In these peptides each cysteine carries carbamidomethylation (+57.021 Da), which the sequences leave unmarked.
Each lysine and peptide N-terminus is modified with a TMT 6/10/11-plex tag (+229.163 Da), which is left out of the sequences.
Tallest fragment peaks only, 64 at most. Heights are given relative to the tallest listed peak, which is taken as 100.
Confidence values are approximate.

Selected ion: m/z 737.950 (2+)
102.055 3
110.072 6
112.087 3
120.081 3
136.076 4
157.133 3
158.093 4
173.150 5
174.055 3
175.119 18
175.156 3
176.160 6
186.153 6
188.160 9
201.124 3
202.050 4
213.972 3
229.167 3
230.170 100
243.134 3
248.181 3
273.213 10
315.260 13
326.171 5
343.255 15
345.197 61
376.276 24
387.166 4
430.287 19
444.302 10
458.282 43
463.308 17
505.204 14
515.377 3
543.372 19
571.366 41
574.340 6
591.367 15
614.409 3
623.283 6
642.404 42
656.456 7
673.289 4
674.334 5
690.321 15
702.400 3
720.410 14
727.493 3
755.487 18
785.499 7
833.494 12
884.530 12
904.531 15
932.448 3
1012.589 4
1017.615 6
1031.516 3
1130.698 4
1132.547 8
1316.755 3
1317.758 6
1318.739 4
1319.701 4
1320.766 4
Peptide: DLLALEQSK
Confidence: 0.99
Modifications: only the fixed ones | Matched intensity: 67% | Backbone bonds with an ion: 8 of 8 | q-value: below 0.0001 | Species: Mus musculus | Measured neutral mass: 1473.885 Da | Residues whose order the peaks leave open: none
Identified fragments: 376.28 -> y1; 463.31 -> y2; 591.37 -> y3; 720.41 -> y4; 833.49 -> y5; 904.53 -> y6; 1017.62 -> y7; 1130.70 -> y8; 345.20 -> b1; 458.28 -> b2; 571.37 -> b3; 642.40 -> b4; 755.49 -> b5; 884.53 -> b6; 1012.59 -> b7; 574.34 -> y3-NH3; 702.40 -> y4-H2O; 430.29 -> a2; 543.37 -> a3; 614.41 -> a4; 727.49 -> a5; 243.13 -> int(LE); 102.06 -> immonium E; 230.17 -> cleaved tag

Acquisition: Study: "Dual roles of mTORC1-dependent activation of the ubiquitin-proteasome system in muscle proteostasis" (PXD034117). Organism: Mus musculus. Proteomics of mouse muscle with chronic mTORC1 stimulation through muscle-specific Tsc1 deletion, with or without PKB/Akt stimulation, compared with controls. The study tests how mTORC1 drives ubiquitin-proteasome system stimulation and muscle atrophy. Sample details: material: skeletal muscle. Proteolysis was carried out with trypsin. Data were collected on Q Exactive HF.